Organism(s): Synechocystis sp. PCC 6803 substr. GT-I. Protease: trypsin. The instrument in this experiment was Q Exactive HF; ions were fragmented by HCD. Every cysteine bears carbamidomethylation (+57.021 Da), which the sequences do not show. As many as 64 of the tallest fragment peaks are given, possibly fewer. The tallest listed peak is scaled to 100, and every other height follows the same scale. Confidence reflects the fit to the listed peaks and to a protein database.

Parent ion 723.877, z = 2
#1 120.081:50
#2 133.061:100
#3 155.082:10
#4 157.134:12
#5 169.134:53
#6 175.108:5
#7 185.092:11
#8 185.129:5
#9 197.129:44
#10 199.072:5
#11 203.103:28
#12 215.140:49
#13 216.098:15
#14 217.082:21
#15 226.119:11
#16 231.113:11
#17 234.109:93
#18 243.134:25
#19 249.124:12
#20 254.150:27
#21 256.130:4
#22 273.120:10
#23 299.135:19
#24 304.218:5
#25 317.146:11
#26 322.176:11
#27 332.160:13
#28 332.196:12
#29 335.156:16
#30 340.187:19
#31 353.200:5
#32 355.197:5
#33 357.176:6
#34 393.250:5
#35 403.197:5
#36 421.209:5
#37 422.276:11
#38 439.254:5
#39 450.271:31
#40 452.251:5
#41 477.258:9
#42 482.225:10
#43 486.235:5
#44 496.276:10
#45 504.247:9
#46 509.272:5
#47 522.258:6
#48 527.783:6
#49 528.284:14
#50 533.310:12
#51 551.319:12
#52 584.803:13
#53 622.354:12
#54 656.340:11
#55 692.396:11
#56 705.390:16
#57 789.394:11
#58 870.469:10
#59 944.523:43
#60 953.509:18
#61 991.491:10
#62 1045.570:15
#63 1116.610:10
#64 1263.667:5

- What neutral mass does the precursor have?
  Mass (neutral) 1445.739 Da, computed as (m/z − 1.00728) × 2.

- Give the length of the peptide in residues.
  A total of 14 residues.

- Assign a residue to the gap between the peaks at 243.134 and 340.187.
  Observed 97.053, residue mass 97.053, matched to proline (P).

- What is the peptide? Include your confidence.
  ELPVGPVTATFTTN, probability 99%

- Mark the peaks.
  y1 133.061
y2 234.109
y3 335.156
y4 482.225
b2 243.134
b3 340.187
b4 439.254
b5 496.276
b7 692.396
y2-H2O 216.098
y2-NH3 217.082
y3-H2O 317.146
b3-H2O 322.176
a2 215.140
internal GP 155.082
internal PV-CO 169.134
internal TT-CO 175.108
internal TT-H2O 185.092
internal PV 197.129
internal TT 203.103
internal TF-H2O 231.113
internal TF 249.124
internal PVG 254.150
internal GPVT 355.197
internal TATF 421.209
internal PVGPV 450.271
internal PVGPVT 551.319
immonium F 120.081
Apparently also in the isolation window: ALFATPTMVEVLR, 2+, precursor 724.40. Ions: b2 185.129, b3 332.196, y8 944.523, y9 1045.570, y10 1116.610